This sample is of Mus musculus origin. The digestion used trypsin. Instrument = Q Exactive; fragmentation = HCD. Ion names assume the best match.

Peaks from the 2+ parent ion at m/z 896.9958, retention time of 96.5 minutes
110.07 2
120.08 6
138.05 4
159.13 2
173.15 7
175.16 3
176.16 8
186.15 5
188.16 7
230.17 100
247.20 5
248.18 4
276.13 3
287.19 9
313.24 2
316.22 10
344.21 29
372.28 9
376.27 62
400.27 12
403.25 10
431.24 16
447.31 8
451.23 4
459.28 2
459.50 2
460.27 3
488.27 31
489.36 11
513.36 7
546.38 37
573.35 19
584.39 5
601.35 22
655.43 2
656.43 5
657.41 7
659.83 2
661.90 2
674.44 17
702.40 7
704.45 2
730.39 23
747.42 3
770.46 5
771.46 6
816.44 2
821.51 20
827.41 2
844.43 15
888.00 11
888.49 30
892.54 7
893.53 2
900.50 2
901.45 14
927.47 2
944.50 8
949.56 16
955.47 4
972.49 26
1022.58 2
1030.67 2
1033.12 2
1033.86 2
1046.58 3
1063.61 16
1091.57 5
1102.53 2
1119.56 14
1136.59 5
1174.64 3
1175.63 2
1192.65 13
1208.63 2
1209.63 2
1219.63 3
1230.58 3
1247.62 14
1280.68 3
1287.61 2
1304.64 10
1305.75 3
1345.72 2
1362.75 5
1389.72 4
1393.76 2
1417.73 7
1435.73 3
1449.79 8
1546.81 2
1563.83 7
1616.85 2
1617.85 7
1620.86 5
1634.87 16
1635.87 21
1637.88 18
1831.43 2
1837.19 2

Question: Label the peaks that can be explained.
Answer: y1 +K[TMT6plex] = 376.27, y2 +L = 489.36, y3 +G = 546.38, y4 +Q = 674.44, y5 +F = 821.51, y6 +A = 892.54, y7 +G = 949.56, y8 +N = 1063.61, y9 +E = 1192.65, y11 +GI = 1362.75, y12 +S = 1449.79, b1 +[TMT6plex]-N = 344.21, b2 +S = 431.24, b3 +G = 488.27, b4 +I = 601.35, b5 +E = 730.39, b6 +N = 844.43, b7 +G = 901.45, b8 +A = 972.49, b9 +F = 1119.56, b10 +Q = 1247.62, b11 +G = 1304.64, b12 +L = 1417.73, y4-H2O = 656.43, y4-NH3 = 657.41, y8-NH3 = 1046.58, y9-H2O = 1174.64, y9-NH3 = 1175.63, y11-NH3 = 1345.72, b6-NH3 = 827.41, b8-NH3 = 955.47, b9-NH3 = 1102.53, b10-NH3 = 1230.58, b11-NH3 = 1287.61, a1 = 316.22, a2 = 403.25, a3 = 460.27, a4 = 573.35, a5 = 702.40, a6 = 816.44, a8 = 944.50, a9 = 1091.57, a10 = 1219.63, a12 = 1389.72, precursor-H2O 2+ = 888.00, precursor-NH3 2+ = 888.49, internal-FQ = 276.13, F immonium = 120.08, intact tag = 230.17

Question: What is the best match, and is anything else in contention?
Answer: [TMT6plex]-NSGIENGAFQGLK[TMT6plex]
Est. probability: 0.90
Probable co-eluting peptide: [TMT6plex]-GILAADESTGSIAK[TMT6plex] (2+), giving b2 = 400.27, y2 = 447.31, b3 = 513.36, b4 = 584.39, b5 = 655.43, y5 = 704.45, b6 = 770.46